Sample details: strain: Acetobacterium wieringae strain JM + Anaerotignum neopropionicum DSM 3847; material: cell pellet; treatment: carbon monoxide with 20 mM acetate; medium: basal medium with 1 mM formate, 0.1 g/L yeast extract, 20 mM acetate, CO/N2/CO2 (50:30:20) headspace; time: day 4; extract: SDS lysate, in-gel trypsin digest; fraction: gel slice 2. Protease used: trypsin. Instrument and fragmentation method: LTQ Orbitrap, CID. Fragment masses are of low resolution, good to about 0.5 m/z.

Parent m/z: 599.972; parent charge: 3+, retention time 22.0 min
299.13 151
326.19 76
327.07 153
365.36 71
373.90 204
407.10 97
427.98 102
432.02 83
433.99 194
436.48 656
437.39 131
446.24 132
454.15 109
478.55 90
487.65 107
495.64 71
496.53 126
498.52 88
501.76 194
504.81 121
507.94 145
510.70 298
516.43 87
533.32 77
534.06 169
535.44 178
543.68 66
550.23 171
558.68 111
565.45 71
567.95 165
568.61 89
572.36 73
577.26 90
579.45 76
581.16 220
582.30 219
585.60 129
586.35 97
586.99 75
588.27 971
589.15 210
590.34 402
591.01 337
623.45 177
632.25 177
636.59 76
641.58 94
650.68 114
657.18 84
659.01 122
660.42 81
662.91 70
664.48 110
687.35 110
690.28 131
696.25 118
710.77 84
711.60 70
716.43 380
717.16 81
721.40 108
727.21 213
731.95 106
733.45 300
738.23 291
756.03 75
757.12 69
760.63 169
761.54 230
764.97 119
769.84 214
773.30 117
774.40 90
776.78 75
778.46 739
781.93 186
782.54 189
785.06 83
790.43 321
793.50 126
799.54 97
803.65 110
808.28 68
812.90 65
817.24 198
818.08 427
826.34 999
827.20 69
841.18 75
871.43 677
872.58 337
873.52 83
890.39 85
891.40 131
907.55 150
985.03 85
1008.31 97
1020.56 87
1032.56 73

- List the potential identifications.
  VLREEYTENEQFIK
Probability correct: 0.99

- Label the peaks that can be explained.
  407.10 (y3); 535.44 (y4); 664.48 (y5); 778.46 (y6); 907.55 (y7); 454.15 (y7++); 504.81 (y8++); 586.35 (y9++); 793.50 (y12++); 790.43 (b6); 891.40 (b7); 446.24 (b7++); 1020.56 (b8); 510.70 (b8++); 567.95 (b9++); 632.25 (b10++); 696.25 (b11++); 769.84 (b12++); 826.34 (b13++)